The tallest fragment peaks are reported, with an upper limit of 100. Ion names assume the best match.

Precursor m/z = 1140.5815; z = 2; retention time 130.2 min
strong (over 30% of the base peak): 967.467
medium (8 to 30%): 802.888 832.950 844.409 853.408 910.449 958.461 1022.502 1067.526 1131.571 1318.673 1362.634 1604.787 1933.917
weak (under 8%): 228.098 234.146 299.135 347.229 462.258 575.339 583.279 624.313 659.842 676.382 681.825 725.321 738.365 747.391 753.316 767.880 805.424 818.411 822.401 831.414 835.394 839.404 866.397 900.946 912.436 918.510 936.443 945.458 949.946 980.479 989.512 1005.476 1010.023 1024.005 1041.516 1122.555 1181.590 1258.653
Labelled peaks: b2 at 228.10, y2 at 234.15, b3 at 299.14, y3 at 347.23, y4 at 462.26, y5 at 575.34, b11++ at 624.31, y6 at 676.38, b12++ at 681.83, a7 at 725.32, b13++ at 738.37, b7 at 753.32, b14++ at 802.89, y7 at 805.42, y14++ at 832.95, b15-H2O++ at 844.41, b15++ at 853.41, b8 at 866.40, b16-H2O++ at 900.95, y8 at 918.51, b17-H2O++ at 958.46, b17++ at 967.47, b9-NH3 at 1005.48, b9 at 1022.50, b18++ at 1024.01, b19++ at 1067.53, precursor-H2O++ at 1131.57, y11 at 1258.65, b12 at 1362.63, b14 at 1604.79, b17 at 1933.92
Match: [+42.0106]-ANATTDHLRPQDLETLDISK
Confidence: very strong
Mods: acetylation on the N-terminus | Elemental formula: C96H158N28O36 | Error: +4.0 ppm | Share of listed intensity explained: 85% | Backbone bonds with an ion: 15 of 19 | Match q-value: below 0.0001 | From protein: protein-synthesizing GTPase (BN1205_061320, B9PW44) | Residues the ladder does not order: A1-N2, T4-D6, P10-Q11

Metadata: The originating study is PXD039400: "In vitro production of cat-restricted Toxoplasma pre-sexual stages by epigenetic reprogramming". Species listed for the study: Homo sapiens and Toxoplasma gondii RH. Recorded for this sample: strain: RH AP2XII-1 mAID / AP2XI-2 mAID; material: infected human foreskin fibroblast cells; genotype: AP2XII-1 and AP2XI-2 conditional double knockdown (auxin-inducible degron); treatment: indole-3-acetic acid (AP2 depletion); time: 48 h; medium: DMEM with 10% fetal bovine serum. The protein sample was treated with trypsin for digestion. Recorded on Q Exactive HF.